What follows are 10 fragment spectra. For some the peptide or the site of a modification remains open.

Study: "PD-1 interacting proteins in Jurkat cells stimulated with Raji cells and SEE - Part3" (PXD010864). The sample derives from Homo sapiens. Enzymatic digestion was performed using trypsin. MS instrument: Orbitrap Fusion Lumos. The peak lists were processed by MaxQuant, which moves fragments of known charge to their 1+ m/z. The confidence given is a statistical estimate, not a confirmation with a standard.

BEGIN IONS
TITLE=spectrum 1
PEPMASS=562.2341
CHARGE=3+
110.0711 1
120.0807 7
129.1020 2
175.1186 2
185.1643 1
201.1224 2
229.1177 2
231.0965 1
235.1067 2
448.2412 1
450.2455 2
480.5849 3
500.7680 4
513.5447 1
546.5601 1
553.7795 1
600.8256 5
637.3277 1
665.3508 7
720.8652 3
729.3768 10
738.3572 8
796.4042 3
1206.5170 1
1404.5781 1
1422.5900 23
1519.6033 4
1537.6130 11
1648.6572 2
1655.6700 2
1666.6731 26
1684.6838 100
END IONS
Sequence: FDSELSQAHEEAQR + a calcium ion in place of two protons (+37.947 Da) (site open) [40%]
Fragment annotation:
precursor: 1684.6838
y12: 1422.5900
y13: 1537.6130
F immonium: 120.0807
y13-H2O: 1519.6033
a2: 235.1067
y1: 175.1186
y12-H2O: 1404.5781
y10: 1206.5170
H immonium: 110.0711

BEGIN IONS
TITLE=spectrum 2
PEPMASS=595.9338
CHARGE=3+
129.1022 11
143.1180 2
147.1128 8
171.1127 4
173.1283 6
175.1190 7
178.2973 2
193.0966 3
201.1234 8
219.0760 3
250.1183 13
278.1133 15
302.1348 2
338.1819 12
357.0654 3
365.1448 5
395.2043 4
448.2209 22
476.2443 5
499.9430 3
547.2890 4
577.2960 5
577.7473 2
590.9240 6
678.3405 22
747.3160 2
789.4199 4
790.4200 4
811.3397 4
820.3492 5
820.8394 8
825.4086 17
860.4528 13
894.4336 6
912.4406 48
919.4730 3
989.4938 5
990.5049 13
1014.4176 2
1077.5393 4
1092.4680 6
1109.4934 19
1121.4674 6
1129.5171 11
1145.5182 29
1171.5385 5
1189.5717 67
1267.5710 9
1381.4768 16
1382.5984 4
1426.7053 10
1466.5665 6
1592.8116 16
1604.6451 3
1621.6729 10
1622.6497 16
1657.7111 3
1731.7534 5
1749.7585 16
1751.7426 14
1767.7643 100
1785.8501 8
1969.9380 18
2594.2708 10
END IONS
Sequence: unassigned

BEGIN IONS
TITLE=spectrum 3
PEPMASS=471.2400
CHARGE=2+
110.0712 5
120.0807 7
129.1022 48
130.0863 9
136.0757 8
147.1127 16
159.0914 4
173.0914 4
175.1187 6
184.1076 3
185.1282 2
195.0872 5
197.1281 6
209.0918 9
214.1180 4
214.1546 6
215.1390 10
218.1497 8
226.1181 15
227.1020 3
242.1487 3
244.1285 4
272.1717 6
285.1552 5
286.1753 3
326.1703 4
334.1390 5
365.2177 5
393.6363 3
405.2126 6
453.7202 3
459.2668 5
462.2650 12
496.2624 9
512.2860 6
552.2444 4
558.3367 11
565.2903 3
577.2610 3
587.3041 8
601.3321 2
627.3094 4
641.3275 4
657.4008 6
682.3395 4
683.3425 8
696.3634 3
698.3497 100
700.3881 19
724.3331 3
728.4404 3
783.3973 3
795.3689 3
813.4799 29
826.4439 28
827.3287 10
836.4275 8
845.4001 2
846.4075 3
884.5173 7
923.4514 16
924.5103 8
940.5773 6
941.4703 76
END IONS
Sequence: unknown

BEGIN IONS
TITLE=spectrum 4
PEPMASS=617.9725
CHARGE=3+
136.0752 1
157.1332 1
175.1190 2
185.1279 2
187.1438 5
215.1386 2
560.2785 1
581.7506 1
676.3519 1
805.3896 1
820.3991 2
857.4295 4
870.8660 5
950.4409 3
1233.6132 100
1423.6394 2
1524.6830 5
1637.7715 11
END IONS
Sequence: TLLTGDGGGEATGSPLAQGK and a sodium ion in place of a proton (+21.982 Da), position not fixed by the fragments [40%]
Fragment annotation:
y18: 1637.7715
y17: 1524.6830
a2: 187.1438
b2: 215.1386
y16: 1423.6394
y12-H2O^2: 560.2785

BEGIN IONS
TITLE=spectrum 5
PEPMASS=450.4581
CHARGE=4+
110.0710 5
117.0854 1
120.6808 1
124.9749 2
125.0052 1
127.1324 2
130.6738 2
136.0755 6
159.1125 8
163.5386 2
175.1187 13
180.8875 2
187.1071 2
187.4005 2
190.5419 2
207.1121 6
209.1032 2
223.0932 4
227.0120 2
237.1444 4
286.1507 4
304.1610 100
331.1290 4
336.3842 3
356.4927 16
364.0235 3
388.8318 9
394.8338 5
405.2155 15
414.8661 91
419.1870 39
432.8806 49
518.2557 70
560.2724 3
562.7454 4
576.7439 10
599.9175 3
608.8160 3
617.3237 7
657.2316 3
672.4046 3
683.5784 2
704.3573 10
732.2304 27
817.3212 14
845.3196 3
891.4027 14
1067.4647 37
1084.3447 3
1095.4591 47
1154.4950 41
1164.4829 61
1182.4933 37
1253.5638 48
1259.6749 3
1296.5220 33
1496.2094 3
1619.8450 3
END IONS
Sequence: AYNMVDIIHSVVDER + a calcium ion in place of two protons (+37.947 Da) (site open) [90%]
Fragment annotation:
y2: 304.1610
y4: 518.2557
b10-H2O: 1164.4829
b9: 1095.4591
a10: 1154.4950
y3: 419.1870
b10: 1182.4933
a9: 1067.4647
b6: 732.2304
a7: 817.3212
y1: 175.1187
y6: 704.3573
int. SV-CO: 159.1125
y5: 617.3237
a2: 207.1121
Y immonium: 136.0755
H immonium: 110.0710
y2-H2O: 286.1507
b7: 845.3196
int. SV: 187.1071

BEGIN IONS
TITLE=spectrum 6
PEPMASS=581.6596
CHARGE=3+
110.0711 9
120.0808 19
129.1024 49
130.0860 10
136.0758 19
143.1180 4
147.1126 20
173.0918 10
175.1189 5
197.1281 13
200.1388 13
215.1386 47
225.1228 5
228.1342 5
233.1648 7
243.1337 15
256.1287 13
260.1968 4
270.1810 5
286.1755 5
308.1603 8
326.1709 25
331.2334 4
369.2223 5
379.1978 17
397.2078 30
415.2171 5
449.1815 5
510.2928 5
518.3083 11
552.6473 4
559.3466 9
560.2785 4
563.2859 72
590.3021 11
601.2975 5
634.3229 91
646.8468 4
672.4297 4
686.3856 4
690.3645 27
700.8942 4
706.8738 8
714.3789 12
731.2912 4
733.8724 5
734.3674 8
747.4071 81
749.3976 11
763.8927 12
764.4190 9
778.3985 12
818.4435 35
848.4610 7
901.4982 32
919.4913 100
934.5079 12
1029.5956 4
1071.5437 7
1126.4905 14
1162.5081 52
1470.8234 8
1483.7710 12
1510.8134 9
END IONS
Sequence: SK(cam)QEALKNDLVEALK [25%] or (cam)-SKQEALKNDLVEALK [10%] or SKQE(cam)ALKNDLVEALK [5%]
Fragment annotation for the first candidate:
y1-H2O: 129.1024
y8: 901.4982
y1: 147.1126
b2-NH3: 256.1287
b6: 714.3789
b13: 1483.7710
y1-NH3: 130.0860
y5: 559.3466
y13: 1470.8234
b13-NH3^2 isotope: 734.3674
b12^2: 706.8738
b9: 1071.5437
b13-NH3^2: 733.8724
b5: 601.2975
y14^3: 552.6473
y3: 331.2334
y6: 672.4297
y2: 260.1968
y9: 1029.5956
a6: 686.3856

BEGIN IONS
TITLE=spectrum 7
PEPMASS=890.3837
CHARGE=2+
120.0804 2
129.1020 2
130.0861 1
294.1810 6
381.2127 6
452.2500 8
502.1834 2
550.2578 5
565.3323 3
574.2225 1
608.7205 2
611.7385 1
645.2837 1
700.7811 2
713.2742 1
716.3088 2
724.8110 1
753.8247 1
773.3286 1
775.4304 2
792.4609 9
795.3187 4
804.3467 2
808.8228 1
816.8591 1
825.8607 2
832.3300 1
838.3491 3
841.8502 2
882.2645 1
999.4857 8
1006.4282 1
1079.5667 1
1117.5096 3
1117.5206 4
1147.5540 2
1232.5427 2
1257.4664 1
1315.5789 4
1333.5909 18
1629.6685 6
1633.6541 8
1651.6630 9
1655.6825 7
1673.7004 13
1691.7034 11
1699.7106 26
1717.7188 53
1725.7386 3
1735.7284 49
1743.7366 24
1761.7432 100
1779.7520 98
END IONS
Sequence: ETTDTDTADQVIASFK + a calcium ion in place of two protons (+37.947 Da) (site open) [90%]
Fragment annotation:
precursor: 1779.7520
y12: 1333.5909
y7: 792.4609
b15: 1633.6541
y4: 452.2500
y2: 294.1810
y3: 381.2127
y10-H2O^2: 550.2578
y12-H2O: 1315.5789
y10: 1117.5206
y5: 565.3323
y11: 1232.5427
y7-NH3: 775.4304
F immonium: 120.0804
y1-H2O: 129.1020
y15^2: 825.8607
y13^2: 724.8110
y15-H2O^2: 816.8591
y1-NH3: 130.0861

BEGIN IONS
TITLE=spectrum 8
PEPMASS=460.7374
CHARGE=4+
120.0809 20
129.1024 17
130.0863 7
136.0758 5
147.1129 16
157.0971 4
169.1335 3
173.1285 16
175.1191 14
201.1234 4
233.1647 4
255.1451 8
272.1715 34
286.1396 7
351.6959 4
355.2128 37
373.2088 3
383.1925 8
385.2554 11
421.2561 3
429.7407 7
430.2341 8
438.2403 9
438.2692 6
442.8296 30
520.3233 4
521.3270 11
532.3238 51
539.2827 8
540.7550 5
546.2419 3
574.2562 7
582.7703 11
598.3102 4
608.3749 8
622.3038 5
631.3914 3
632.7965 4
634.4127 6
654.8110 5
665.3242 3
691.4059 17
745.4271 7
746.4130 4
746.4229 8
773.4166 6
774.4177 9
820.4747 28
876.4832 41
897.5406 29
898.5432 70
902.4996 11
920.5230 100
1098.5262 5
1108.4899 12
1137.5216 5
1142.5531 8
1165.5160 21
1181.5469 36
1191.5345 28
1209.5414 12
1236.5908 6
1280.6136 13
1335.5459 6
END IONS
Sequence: NGKPVTTGVSETVFLPR + a calcium ion in place of two protons (+37.947 Da) (site open) [90%]
Fragment annotation:
y4: 532.3238
a12: 1181.5469
y2: 272.1715
b12-H2O: 1191.5345
F immonium: 120.0809
y1: 175.1191
b11: 1108.4899
b12: 1209.5414
y3: 385.2554
y2-NH3: 255.1451
y10: 1142.5531
y11^2: 622.3038
b13^2: 654.8110
b11-NH3^2: 546.2419
y5: 631.3914

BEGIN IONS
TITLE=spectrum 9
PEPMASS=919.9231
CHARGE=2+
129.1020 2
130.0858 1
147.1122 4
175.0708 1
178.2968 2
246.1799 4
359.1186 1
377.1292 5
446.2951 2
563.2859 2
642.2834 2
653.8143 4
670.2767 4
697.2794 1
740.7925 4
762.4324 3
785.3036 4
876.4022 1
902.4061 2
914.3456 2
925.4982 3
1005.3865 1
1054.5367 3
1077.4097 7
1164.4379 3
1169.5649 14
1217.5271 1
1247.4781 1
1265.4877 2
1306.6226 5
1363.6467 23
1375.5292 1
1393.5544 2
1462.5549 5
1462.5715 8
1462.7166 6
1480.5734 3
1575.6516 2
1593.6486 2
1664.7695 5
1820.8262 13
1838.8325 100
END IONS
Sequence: SSSDVGHDEYSTQSLVK [99%]
Fragment annotation:
precursor: 1838.8325
y12: 1363.6467
y10: 1169.5649
b14-H2O: 1462.5715
b10: 1077.4097
y13: 1462.7166
b4: 377.1292
y15: 1664.7695
y11: 1306.6226
y11^2: 653.8143
y2: 246.1799
b14^2: 740.7925
y1: 147.1122
b8: 785.3036
b7: 670.2767
y8: 925.4982
y9: 1054.5367
b14: 1480.5734
b11: 1164.4379
y7: 762.4324
b15-H2O: 1575.6516
y4: 446.2951
b9: 914.3456
b12: 1265.4877
b13: 1393.5544
a7: 642.2834
y1-H2O: 129.1020
b15: 1593.6486
b2: 175.0708
y1-NH3: 130.0858
b13^2: 697.2794
b4-H2O: 359.1186
b13-H2O: 1375.5292
y16^2: 876.4022
b12-H2O: 1247.4781

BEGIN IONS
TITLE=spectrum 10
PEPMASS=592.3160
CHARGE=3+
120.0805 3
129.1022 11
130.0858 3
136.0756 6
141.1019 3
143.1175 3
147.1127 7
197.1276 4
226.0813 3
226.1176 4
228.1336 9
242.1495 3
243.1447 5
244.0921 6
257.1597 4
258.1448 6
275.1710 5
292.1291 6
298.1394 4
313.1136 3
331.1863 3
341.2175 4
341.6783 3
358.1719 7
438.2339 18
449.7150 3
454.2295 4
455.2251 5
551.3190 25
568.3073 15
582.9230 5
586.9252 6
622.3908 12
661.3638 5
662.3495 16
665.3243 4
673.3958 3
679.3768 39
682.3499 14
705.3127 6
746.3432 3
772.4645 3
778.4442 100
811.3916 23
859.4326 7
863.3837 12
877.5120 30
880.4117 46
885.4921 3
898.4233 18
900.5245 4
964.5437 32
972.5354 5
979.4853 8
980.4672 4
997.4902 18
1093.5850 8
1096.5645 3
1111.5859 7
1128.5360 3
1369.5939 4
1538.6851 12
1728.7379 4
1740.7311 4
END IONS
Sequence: unassigned